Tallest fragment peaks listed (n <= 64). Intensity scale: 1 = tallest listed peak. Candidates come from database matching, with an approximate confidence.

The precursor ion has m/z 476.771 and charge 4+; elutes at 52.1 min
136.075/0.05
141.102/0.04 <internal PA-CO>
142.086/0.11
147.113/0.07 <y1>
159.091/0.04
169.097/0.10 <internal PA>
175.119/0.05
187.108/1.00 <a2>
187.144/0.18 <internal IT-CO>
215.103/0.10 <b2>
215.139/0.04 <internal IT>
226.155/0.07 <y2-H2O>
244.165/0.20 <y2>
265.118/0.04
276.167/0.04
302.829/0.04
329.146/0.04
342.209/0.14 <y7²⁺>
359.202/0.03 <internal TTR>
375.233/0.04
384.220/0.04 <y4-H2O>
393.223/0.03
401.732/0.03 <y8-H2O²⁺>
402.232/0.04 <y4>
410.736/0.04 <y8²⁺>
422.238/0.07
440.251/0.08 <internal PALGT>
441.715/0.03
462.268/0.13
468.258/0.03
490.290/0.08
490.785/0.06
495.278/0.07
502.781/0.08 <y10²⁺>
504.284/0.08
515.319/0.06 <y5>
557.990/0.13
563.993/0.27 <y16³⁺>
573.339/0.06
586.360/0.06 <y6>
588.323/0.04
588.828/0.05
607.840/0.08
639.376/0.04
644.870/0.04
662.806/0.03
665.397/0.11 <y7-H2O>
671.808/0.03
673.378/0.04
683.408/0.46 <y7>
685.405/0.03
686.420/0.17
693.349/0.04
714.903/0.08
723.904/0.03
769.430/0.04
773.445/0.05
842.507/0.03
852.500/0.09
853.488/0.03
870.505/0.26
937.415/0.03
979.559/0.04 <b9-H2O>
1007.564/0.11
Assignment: DVTTRITLPSHPALGTPK
Conf.: 0.99
PTMs: none
Explained intensity: 56%
Bonds covered: 9 of 17
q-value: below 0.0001
Protein's organism: Mus musculus
Observed mass: 1903.055 Da
Order not fixed by the main ion series: D1-V2, T3-L8, P9-S10, G15-T16

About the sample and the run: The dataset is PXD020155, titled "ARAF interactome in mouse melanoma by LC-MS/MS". The biological source of the sample is Mus musculus. The sample: strain: NRAS-mutated mouse melanoma cells; material: cultured melanoma cells; medium: HAM F-12 with 10% fetal bovine serum; extract: anti-ARAF immunoprecipitation, on-bead tryptic digest. The digesting enzyme was trypsin. MS instrument: Q Exactive HF-X | fragmentation: HCD.